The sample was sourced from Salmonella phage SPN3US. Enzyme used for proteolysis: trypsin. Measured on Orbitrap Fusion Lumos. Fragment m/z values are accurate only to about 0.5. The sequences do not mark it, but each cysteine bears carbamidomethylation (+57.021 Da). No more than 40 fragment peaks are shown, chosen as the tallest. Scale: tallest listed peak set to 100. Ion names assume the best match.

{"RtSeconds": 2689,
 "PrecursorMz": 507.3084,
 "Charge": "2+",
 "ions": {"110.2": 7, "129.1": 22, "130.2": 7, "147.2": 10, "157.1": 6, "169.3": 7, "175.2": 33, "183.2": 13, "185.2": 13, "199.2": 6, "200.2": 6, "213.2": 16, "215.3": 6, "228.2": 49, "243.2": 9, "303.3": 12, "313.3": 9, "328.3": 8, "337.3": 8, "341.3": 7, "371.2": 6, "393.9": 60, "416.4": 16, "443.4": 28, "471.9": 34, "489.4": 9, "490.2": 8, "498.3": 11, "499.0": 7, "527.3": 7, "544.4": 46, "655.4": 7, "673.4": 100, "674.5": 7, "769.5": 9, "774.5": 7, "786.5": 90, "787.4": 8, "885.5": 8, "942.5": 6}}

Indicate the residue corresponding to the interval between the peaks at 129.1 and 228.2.
The spacing comes out at 99.1. That corresponds to valine (V), residue mass 99.1.

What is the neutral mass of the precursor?
The m/z less the proton mass (1.00728), all multiplied by 2, is 1012.602 Da.

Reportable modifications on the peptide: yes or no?
None to report.

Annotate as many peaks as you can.
175.2 [y1+] | 303.3 [y2+] | 416.4 [y3+] | 544.4 [y4+] | 673.4 [y5+] | 337.3 [y5++] | 786.5 [y6+] | 393.9 [y6++] | 885.5 [y7+] | 443.4 [y7++] | 942.5 [y8+] | 471.9 [y8++] | 129.1 [b2+] | 228.2 [b3+] | 341.3 [b4+] | 157.1 [y1-H2O+] | 527.3 [y4-NH3+] | 655.4 [y5-H2O+] | 328.3 [y5-H2O++] | 769.5 [y6-NH3+] | 313.3 [a4+] | 498.3 [precursor-H2O++] | 674.5 [y5+ 13C] | 787.4 [y6+ 13C]

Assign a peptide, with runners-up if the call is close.
AGVLEQLKR, probability 99%